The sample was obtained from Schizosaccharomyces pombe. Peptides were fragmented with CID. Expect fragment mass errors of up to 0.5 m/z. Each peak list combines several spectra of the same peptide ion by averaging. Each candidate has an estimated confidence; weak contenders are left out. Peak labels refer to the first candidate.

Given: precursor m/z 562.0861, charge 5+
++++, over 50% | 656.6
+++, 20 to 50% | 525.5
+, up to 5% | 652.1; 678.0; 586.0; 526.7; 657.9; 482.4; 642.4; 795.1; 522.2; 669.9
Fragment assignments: nothing assigned
Putative IDs:
#1 AIPNM(ox)KEYLAASFALSNGDRPHLM(ox)K (0.90)
Modified residues: oxidation on M5 and oxidation on M24
Monoisotopic mass: 2805.3942 Da
From protein: Large ribosomal subunit protein eL6 (rpl6, P79071)
Protein's organism: Schizosaccharomyces pombe